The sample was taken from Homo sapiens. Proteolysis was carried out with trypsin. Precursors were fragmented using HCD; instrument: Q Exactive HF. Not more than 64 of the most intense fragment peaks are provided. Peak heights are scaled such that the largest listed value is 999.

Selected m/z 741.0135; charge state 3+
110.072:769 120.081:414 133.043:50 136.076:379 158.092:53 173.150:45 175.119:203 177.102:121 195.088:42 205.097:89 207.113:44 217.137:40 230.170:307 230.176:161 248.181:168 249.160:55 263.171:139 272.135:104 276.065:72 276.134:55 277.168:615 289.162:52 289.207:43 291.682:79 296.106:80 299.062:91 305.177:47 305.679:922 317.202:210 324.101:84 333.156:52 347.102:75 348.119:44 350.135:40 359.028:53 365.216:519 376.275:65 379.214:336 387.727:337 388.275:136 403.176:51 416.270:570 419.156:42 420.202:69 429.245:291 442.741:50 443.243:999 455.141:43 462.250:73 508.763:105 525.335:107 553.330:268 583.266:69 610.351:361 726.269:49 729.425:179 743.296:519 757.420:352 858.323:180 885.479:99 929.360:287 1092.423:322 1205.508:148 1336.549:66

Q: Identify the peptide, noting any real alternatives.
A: (+229.16)-SVHGFQMLYADC(+57.02)YMNR [confident, 99%]

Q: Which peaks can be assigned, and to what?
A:
- 110.072: imm. H
- 120.081: imm. F
- 133.043: imm. C(cam)
- 136.076: imm. Y
- 158.092: y1-NH3+
- 175.119: y1+
- 177.102: internal GF-CO
- 195.088: internal HG
- 205.097: internal GF
- 230.170: tag ion
- 272.135: y2-NH3+
- 276.065: internal DC(+57.02)
- 276.134: internal FQ
- 277.168: b3++
- 289.162: y2+
- 289.207: a1+
- 296.106: internal C(+57.02)Y-CO
- 305.679: b4++
- 317.202: b1+
- 324.101: internal C(+57.02)Y
- 333.156: internal GFQ
- 347.102: internal ADC(+57.02)
- 350.135: internal YAD
- 379.214: b5++
- 388.275: a2+
- 403.176: y3-NH3+
- 416.270: b2+
- 420.202: y3+
- 443.243: b6++
- 455.141: internal C(+57.02)YM
- 508.763: b7++
- 525.335: a3+
- 553.330: b3+
- 583.266: y4+
- 610.351: b4+
- 726.269: y5-NH3+
- 729.425: a5+
- 743.296: y5+
- 757.420: b5+
- 858.323: y6+
- 885.479: b6+
- 929.360: y7+
- 1092.423: y8+
- 1205.508: y9+
- 1336.549: y10+

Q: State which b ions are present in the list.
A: b1, b2, b3, b4, b5, b6 and b7.

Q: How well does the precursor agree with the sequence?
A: The error is +3.1 ppm relative to the theoretical m/z of 741.0112.

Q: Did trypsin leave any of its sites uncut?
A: No missed sites.